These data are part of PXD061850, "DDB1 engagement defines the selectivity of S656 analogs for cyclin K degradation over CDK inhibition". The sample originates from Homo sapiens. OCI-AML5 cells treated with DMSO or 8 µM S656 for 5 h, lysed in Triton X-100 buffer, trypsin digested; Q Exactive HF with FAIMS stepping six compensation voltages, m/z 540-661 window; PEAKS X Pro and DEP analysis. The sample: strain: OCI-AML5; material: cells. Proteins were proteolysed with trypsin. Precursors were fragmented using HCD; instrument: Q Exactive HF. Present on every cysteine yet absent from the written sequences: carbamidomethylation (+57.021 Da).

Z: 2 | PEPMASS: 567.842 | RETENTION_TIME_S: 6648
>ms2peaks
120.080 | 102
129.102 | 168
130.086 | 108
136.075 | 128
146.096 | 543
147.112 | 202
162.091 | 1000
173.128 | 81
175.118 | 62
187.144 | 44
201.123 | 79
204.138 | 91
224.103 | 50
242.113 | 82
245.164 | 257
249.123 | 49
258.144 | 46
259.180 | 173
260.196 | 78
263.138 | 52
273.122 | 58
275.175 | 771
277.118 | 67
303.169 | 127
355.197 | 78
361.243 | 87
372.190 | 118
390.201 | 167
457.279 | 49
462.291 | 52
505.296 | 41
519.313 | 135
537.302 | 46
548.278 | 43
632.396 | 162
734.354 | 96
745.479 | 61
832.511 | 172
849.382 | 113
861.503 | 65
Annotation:
y1 +K: 147.11
y2 +L: 260.20
y3 +T: 361.24
y4 +T: 462.29
y5 +G: 519.31
y6 +L: 632.40
y7 +I: 745.48
y8 +S: 832.51
b2 +(+26)-LY: 303.17
b3 +S: 390.20
y1-H2O: 129.10
y1-NH3: 130.09
b3-H2O: 372.19
a2: 275.18
int SI-CO: 173.13
int SI: 201.12
Y immonium: 136.08
Proposed sequence: (+26)-LYSILGTTLK
Reliability: 85%
Not ruled out: something else (15%)
Bonds covered: 8 of 9; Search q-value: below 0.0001; Protein match: WD repeat-containing protein 1 (WDR1, O75083); Species: Homo sapiens; Precursor neutral mass: 1133.669 Da; Order not shown by the fragments: L1-Y2